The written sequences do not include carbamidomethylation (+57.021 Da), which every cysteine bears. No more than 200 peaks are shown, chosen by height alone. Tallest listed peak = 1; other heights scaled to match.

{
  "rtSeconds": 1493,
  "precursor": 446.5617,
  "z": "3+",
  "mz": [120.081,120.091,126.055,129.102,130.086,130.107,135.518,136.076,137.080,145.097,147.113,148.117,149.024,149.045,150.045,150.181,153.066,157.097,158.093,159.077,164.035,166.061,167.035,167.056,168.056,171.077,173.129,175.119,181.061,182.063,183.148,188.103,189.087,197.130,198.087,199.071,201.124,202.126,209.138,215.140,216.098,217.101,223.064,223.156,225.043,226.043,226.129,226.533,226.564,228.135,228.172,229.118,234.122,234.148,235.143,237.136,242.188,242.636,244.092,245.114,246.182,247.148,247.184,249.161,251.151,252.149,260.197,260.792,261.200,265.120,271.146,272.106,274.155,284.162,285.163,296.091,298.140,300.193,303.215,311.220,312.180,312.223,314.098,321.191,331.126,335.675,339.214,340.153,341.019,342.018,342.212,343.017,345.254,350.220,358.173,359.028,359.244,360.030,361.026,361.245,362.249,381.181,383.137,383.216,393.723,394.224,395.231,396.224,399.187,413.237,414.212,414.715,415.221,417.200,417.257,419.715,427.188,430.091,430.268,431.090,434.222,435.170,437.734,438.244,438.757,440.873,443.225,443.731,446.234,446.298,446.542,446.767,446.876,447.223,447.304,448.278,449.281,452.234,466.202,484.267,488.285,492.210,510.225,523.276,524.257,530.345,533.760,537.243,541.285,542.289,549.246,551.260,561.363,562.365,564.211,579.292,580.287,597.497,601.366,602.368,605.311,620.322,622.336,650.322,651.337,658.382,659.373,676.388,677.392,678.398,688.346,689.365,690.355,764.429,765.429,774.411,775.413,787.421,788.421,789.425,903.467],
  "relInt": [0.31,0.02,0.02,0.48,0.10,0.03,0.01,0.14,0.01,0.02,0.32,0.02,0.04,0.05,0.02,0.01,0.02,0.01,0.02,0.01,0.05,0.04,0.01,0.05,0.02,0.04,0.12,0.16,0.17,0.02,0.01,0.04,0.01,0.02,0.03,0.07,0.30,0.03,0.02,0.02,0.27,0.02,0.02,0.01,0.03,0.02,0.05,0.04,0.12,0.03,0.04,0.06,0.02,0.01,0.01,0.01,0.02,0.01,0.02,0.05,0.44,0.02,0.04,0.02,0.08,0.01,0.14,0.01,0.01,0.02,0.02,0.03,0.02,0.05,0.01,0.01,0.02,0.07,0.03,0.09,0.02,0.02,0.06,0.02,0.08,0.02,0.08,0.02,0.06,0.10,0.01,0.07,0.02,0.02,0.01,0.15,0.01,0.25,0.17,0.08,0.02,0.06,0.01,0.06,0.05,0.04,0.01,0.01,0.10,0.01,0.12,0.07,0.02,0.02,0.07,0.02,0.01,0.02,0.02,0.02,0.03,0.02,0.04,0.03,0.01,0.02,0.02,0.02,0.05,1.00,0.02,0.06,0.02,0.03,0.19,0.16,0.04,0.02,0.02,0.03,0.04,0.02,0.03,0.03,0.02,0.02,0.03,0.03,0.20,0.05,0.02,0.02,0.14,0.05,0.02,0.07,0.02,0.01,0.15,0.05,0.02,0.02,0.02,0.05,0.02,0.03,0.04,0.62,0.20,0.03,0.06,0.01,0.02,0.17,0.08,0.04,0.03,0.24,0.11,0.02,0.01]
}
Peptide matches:
1) IHVNDAFGTAHR, probability 45%
2) LHVNDAFGTAHR, probability 45%
Mass alone cannot separate the I and L versions.
Measured neutral mass: 1336.663 Da
Marked peaks under the best match:
120.081,immonium F
541.285,y5
175.119,y1
251.151,b2
579.292,b5
688.346,y6
383.216,y3
650.322,b6
542.289,y5 iso1
484.267,y4
523.276,y5-H2O
350.220,b3
158.093,y1-NH3
622.336,a6
271.146,y5++
524.257,y5-NH3
312.180,y2
335.675,y6-H2O++
234.122,y4-NH3++
242.636,y4++
223.156,a2

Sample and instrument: The sample analysed here came from Fervidobacterium changbaicum. The sample: strain: CBS-1; genome: CP026721. The protease here was trypsin. Which instrument? Orbitrap Exploris 480.